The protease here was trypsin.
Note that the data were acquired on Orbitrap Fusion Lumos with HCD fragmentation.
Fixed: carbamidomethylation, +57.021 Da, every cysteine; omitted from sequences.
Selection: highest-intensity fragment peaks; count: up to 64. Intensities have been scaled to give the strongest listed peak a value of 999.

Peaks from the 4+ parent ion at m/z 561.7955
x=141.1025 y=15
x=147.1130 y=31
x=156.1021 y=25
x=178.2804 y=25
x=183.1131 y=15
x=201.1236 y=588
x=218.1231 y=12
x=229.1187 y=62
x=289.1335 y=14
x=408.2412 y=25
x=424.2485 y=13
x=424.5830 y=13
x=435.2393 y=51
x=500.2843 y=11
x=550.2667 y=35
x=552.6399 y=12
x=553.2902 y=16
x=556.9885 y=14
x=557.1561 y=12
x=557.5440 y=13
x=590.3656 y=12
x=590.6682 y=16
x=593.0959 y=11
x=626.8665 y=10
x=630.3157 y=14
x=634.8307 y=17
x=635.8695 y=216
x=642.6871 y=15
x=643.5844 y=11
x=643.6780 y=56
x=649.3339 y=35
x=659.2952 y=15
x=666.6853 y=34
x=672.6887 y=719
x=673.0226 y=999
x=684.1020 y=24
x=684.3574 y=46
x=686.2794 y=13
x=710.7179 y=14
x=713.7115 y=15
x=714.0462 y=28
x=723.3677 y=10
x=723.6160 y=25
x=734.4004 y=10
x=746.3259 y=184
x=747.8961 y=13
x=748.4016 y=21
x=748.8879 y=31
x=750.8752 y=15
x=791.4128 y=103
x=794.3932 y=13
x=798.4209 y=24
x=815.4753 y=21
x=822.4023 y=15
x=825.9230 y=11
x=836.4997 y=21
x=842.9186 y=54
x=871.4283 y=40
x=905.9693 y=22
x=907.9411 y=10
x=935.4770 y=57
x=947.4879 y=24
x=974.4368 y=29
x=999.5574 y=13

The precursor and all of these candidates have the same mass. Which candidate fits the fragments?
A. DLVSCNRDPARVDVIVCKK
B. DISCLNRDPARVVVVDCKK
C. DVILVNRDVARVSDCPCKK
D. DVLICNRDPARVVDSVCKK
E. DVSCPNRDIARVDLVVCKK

The answer is B, DISCLNRDPARVVVVDCKK. Matched ions (b and y): 5 for A, 15 for B, 3 for C, 4 for D and 3 for E.

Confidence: 0.99
Labelled peaks: 147.1130: y1+ | 201.1236: a2+ | 218.1231: y3++ | 229.1187: b2+ | 289.1335: internal-CK | 424.2485: y11+++ | 424.5830: y11+++ isotope | 435.2393: y3+ | 550.2667: y4+ | 552.6399: y14+++ | 557.5440: precursor-NH3++++ | 626.8665: y11-H2O++ | 635.8695: y11++ | 643.6780: y16+++ | 649.3339: y5+ | 672.6887: y17+++ | 673.0226: y17+++ isotope | 686.2794: b6-NH3+ | 748.4016: y6+ | 748.8879: b13++ | 798.4209: b14++ | 974.4368: b8+